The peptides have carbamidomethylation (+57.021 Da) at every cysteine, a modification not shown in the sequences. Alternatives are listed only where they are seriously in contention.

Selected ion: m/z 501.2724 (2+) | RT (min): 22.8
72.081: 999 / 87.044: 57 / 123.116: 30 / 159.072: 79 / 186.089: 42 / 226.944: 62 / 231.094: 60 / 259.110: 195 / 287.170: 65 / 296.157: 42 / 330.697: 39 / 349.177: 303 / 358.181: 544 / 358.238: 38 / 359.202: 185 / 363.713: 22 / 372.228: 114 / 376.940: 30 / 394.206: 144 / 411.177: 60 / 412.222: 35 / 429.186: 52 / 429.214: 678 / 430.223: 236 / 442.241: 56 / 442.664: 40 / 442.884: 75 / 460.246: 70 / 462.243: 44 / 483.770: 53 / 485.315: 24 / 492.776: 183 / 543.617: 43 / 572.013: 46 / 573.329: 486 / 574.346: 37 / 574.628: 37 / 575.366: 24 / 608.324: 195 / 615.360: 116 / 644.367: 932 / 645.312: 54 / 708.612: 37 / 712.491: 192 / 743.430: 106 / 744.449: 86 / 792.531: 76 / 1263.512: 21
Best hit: [Formyl]-MVVALTSPR, 90%
PTMs: formylation on the N-terminus
Chemical formula: C43H76N12O13S
Mass error: -7.3 ppm
Matched intensity: 62%
Bond coverage: 5 of 8
Residues whose order the peaks leave open: M1-V2, S7-R9
Peaks accounted for:
mz,ion
359.202,y3
460.246,y4
573.329,y5
287.170,y5^2
644.367,y6
743.430,y7
372.228,y7^2
259.110,b2
358.181,b3
429.214,b4
442.241,y4-H2O
363.713,y7-NH3^2
72.081,imm. V

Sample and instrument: Enzymatic digestion was performed using trypsin. Precursor fragmentation: CID.